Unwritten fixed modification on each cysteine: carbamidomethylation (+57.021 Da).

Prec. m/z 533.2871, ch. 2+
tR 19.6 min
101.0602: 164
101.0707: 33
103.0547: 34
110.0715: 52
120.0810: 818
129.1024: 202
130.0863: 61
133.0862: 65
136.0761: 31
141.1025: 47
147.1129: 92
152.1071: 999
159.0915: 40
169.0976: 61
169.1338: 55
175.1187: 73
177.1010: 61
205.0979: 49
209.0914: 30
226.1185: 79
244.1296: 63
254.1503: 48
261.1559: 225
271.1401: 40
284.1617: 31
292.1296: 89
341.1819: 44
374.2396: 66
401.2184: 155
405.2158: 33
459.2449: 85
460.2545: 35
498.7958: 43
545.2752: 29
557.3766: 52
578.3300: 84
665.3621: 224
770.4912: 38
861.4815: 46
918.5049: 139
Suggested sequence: FGK(cr)SGFINK (confidence 90%)
Modified residues: crotonylation on K3
Calculated monoisotopic mass: 1064.5655 Da
Error: -5.5 ppm
Share of listed intensity explained: 55%
Bonds covered: 8 of 8
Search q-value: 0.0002
Source protein: Acetate kinase (ackA, P0A6A5)
Protein's organism: Escherichia coli
Observed mass: 1064.560 Da
Labelled peaks:
101.0602: 164 unassigned
101.0707: 33 unassigned
103.0547: 34 unassigned
110.0715: 52 unassigned
120.0810: 818 Imm-F
129.1024: 202 y1-H2O
130.0863: 61 y1-NH3
133.0862: 65 unassigned
136.0761: 31 unassigned
141.1025: 47 unassigned
147.1129: 92 y1
152.1071: 999 unassigned
159.0915: 40 unassigned
169.0976: 61 unassigned
169.1338: 55 unassigned
175.1187: 73 unassigned
177.1010: 61 a2
205.0979: 49 b2
209.0914: 30 unassigned
226.1185: 79 unassigned
244.1296: 63 y2-NH3
254.1503: 48 internal-GK(cr)
261.1559: 225 y2
271.1401: 40 unassigned
284.1617: 31 internal-K(cr)S
292.1296: 89 internal-SGF
341.1819: 44 internal-GK(cr)S
374.2396: 66 y3
401.2184: 155 b3
405.2158: 33 internal-SGFI
459.2449: 85 unassigned
460.2545: 35 unassigned
498.7958: 43 unassigned
545.2752: 29 b5
557.3766: 52 unassigned
578.3300: 84 y5
665.3621: 224 y6
770.4912: 38 unassigned
861.4815: 46 y7
918.5049: 139 y8

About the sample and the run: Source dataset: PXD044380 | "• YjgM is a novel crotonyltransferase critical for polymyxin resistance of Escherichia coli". Species sampled: Escherichia coli. Recorded for this sample: material: whole-cell protein; genotype: wild type; extract: crotonyl-lysine peptide enrichment. The peptides result from digestion with trypsin. Acquisition: HCD on Q Exactive.